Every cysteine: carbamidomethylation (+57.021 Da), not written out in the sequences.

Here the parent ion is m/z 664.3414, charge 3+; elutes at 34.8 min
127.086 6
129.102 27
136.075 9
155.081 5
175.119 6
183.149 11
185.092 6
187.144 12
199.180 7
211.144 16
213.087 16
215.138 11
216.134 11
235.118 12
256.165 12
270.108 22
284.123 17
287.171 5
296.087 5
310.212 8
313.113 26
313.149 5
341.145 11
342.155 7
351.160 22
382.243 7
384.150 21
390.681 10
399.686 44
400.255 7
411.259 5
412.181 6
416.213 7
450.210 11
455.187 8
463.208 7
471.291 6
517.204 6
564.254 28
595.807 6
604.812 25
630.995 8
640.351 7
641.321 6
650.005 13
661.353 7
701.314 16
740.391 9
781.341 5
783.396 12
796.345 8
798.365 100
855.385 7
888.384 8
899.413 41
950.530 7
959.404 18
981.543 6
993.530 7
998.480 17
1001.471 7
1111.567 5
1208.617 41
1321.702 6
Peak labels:
175.119: y1
463.208: y3
564.254: y4
701.314: y5
351.160: y5 2+
798.365: y6
399.686: y6 2+
899.413: y7
450.210: y7 2+
998.480: y8
1111.567: y9
1208.617: y10
604.812: y10 2+
1321.702: y11
661.353: y11 2+
630.995: y17 3+
313.113: b3
384.150: b4
455.187: b5
783.396: b8
993.530: b10
342.155: y5-H2O 2+
781.341: y6-NH3
390.681: y6-H2O 2+
595.807: y10-H2O 2+
183.149: int(LP-CO)
185.092: int(PD-CO)
211.144: int(LP)
213.087: int(PD)
216.134: int(SK)
235.118: int(PH)
284.123: int(PDA)
287.171: int(ASK)
310.212: int(PLV)
400.255: int(ASKL)
411.259: int(PLVT)
Match: [+43.0058]-GPDAASKLPLVTPHTQCR, almost certain, 99%
PTMs: carbamylation on the N-terminus; Elemental formula: C84H139N27O27S; Mass error: -1.5 ppm; Explained intensity: 70%; Protein match: 26S proteasome regulatory subunit 4 (PSMC1, P62191); Measured neutral mass: 1990.002 Da; Order taken from the database: P2-D3, S6-K7, Q16-C17

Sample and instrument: Sample source (organism): Homo sapiens. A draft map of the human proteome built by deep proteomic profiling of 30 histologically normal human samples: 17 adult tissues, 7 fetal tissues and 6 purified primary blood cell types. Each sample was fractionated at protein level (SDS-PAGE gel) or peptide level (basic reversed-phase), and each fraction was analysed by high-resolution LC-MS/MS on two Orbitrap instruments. Recorded for this sample: clinical group: histologically normal; time: fetal; material: testis; extract: basic reversed-phase peptide fractionation; method: basic reversed-phase fractionation, LTQ Orbitrap Elite; fraction: 10. enzyme=trypsin. Fragmentation was carried out by HCD.